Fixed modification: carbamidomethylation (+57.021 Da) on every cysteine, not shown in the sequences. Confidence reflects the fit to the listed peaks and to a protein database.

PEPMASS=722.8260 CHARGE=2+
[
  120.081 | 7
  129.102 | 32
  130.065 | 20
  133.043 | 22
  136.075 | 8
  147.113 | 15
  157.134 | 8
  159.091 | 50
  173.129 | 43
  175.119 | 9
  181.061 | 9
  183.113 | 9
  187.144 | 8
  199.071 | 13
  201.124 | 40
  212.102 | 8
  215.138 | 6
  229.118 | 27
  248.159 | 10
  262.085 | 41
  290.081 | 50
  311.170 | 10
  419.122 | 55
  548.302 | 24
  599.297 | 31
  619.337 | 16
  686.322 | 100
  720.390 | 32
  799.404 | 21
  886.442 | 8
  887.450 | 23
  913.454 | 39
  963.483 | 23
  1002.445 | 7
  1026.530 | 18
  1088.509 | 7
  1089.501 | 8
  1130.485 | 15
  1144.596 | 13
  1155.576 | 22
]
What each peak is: 175.119 y1 +R, 599.297 y5, 686.322 y6 +S, 799.404 y7 +I, 913.454 y8 +N, 1026.530 y9 +L, 1155.576 y10 +E, 290.081 b2 +CE, 419.122 b3 +E, 133.043 a1, 262.085 a2, 173.129 int IS-CO, 183.113 int IS-H2O, 201.124 int IS, 120.081 immonium F, 136.075 immonium Y
Possible sequences:
  CEELNISGGFYR - good
Monoisotopic mass: 1443.6453 Da
From protein: Large ribosomal subunit protein uL13 (TRIADDRAFT_36021, B3RYA7)
Residues: 38-49
Neutral mass: 1443.637 Da
Another precursor seems to contribute: VSDKIECAANLGWTAGTAATK (3+), giving 147.113 y1, 248.159 y2, 548.302 y6, 619.337 y7, 720.390 y8, 963.483 y10

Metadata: The material is from Trichoplax sp. H2. Sample details: material: whole animals. The sample was digested using trypsin. Measured on Q Exactive (HCD).